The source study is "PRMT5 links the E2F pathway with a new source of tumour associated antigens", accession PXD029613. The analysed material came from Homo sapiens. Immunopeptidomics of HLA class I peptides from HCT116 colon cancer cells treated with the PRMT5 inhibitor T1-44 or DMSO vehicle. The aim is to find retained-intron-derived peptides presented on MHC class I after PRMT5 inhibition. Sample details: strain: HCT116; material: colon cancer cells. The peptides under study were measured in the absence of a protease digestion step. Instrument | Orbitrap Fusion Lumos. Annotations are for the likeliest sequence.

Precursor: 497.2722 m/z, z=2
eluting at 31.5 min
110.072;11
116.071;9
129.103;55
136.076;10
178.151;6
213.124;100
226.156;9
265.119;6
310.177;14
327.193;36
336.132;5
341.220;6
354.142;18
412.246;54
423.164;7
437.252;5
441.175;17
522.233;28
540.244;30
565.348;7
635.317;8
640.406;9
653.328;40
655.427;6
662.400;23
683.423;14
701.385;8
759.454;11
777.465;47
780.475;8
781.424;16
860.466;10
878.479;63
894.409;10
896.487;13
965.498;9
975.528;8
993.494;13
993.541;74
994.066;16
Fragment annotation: 116.07 (y1 +P), 213.12 (y2 +P), 341.22 (y3 +K), 640.41 (y6 +SVI), 777.47 (y7 +H), 354.14 (b3 +SEH), 441.18 (b4 +S), 540.24 (b5 +V), 653.33 (b6 +I), 781.42 (b7 +K), 878.48 (b8 +P), 759.45 (y7-H2O), 336.13 (b3-H2O), 423.16 (b4-H2O), 522.23 (b5-H2O), 635.32 (b6-H2O), 860.47 (b8-H2O), 993.54 (p), 226.16 (KP internal), 437.25 (HSVI internal), 110.07 (imm(H))
Rank 1: SEHSVIKPP
Conf.: near certain
Calculated monoisotopic mass: 992.5291 Da | Mass error: +0.8 ppm | Organism: Homo sapiens | Precursor neutral mass: 992.530 Da